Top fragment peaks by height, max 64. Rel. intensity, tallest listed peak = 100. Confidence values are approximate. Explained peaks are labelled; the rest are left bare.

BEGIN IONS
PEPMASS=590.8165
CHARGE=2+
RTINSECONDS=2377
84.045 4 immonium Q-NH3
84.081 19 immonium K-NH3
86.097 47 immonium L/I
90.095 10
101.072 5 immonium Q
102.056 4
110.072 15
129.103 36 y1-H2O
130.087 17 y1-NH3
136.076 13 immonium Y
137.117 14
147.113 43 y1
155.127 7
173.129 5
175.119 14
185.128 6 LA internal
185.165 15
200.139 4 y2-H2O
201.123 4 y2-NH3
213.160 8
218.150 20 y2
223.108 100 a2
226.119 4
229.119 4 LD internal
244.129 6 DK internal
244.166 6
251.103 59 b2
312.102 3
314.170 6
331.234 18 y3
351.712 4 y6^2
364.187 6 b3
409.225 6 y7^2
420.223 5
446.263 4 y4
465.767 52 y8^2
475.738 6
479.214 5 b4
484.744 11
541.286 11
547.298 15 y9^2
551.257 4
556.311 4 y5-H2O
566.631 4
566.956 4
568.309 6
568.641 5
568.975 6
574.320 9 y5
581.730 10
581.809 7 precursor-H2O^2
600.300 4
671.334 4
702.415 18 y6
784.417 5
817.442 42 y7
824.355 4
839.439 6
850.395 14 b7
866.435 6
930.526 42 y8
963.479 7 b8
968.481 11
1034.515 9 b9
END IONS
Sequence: SYLDKQDLAK - firm, 99%
Modifications: none; Elemental formula: C52H85N13O18; Precursor error: +4.1 ppm; Matched intensity: 75%; Cleavages seen: 9 of 9; From protein: Proton-coupled zinc antiporter SLC30A9, mitochondrial (ZnT49B, A1Z935); Protein positions: 596-605; Protein's organism: Drosophila melanogaster; Stretches of unproven order: none

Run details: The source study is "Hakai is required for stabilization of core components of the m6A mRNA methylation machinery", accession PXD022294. Species: Drosophila melanogaster. enzyme=trypsin. Instrument: Q Exactive Plus (fragmentation by HCD).